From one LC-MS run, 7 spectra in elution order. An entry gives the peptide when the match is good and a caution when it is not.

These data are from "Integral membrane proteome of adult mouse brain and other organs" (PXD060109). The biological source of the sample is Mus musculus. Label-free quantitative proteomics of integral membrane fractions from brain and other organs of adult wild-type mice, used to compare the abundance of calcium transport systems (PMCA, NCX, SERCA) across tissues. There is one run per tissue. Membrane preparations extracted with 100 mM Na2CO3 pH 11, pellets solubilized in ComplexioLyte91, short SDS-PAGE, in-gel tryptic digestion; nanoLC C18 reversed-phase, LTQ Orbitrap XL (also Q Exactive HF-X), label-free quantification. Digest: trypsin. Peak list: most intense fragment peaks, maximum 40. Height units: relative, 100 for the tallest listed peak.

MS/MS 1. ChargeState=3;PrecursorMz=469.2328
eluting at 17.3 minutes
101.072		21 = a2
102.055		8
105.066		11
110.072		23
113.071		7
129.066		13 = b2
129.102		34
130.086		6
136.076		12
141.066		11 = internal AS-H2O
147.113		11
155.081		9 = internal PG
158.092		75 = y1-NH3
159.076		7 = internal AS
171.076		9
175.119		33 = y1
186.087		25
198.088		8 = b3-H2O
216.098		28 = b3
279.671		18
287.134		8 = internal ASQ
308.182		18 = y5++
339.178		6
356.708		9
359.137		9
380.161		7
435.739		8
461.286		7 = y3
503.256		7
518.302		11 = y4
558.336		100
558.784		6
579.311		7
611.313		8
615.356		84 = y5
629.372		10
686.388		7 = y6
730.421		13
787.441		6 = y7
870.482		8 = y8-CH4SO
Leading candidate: GASQAGM(+15.99)TAPGTK(+57.02)R
Confidence in the match: weak
Other candidates: (+57.02)-GASQAGM(+15.99)TAPGTKR, very weak
Precursor neutral mass: 1404.677 Da

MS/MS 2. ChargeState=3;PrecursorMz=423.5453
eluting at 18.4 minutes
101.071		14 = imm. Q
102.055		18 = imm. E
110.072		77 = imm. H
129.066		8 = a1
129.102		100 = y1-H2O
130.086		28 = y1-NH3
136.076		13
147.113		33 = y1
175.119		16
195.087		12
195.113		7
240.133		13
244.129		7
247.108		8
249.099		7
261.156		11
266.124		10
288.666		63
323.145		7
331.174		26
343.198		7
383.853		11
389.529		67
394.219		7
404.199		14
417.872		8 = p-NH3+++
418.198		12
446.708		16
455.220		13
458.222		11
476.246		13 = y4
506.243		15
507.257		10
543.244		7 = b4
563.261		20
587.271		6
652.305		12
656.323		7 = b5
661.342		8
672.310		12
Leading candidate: (+27.99)-QEKELHNSQK
Confidence in the match: very weak
Precursor neutral mass: 1267.614 Da

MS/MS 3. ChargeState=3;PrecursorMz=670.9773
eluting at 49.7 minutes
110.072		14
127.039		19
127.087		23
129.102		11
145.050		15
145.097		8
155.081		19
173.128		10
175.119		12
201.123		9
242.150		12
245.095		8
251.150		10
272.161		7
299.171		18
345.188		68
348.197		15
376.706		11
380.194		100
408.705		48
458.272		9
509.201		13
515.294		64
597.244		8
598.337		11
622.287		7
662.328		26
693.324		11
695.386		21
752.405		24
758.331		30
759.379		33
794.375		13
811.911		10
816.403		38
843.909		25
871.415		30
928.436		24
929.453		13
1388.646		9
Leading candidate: none found
Precursor neutral mass: 2009.910 Da

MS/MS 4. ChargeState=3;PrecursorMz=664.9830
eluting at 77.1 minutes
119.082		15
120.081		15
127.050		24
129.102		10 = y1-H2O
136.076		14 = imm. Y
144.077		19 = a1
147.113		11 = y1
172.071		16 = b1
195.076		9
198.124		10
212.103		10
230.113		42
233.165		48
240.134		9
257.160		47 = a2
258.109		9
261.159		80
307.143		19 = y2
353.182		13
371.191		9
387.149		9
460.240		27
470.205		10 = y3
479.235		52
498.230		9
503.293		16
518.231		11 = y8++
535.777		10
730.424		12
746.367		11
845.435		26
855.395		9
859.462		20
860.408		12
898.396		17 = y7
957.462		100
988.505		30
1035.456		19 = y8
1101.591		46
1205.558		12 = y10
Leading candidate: (+57.02)-NLDSTTVAVHGEEIYC(+57.02)K
Confidence in the match: weak
Precursor neutral mass: 1991.927 Da

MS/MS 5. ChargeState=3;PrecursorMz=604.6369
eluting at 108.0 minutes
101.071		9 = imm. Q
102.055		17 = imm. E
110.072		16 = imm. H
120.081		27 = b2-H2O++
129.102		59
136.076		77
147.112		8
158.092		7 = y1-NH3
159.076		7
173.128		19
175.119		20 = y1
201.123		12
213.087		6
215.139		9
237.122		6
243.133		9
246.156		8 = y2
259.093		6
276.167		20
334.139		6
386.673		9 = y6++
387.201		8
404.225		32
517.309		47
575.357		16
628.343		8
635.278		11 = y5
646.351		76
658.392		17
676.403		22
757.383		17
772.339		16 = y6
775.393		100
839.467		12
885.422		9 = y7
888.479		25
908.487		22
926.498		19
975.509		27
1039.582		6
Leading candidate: KQELE(+57.02)EILHEMEAR
Confidence in the match: very weak
Other candidates: KQE(+57.02)LEEILHEMEAR, very weak; KQELEE(+57.02)ILHEMEAR, very weak
Precursor neutral mass: 1810.889 Da

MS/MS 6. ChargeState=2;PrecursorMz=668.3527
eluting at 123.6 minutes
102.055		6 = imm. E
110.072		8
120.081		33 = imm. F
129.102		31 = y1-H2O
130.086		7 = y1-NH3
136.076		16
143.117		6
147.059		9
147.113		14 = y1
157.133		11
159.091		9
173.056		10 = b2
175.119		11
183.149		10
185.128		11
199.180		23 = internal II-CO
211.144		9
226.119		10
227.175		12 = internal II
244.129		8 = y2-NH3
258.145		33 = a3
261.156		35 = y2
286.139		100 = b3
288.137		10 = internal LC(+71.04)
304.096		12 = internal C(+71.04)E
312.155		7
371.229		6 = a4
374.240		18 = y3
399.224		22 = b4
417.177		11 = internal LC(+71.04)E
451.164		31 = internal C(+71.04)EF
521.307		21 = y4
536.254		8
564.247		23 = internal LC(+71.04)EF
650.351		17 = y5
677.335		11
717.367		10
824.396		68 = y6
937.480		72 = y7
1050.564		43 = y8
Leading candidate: DGIILC(+71.04)EFINK
Confidence in the match: strong
Molecular formula: C60H98N14O18S
Share of listed intensity explained: 82%
Bonds covered: 9 of 10
Precursor neutral mass: 1334.691 Da

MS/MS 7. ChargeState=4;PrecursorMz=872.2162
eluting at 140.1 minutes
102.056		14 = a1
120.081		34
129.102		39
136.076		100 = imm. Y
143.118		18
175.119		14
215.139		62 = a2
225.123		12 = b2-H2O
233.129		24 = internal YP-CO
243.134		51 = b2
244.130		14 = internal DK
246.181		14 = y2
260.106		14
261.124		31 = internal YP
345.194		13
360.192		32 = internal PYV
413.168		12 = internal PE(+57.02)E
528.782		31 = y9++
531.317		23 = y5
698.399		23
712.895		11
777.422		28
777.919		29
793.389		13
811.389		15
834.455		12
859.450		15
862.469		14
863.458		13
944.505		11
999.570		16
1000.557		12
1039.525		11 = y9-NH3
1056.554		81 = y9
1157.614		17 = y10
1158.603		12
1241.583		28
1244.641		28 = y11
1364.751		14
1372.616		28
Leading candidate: EIYPYVIQELRPTLNELGISTPE(+57.02)ELGLDKV
Confidence in the match: very weak
Other candidates: EIYPYVIQELRPTLNELGISTPEE(+57.02)LGLDKV, very weak
Precursor neutral mass: 3484.836 Da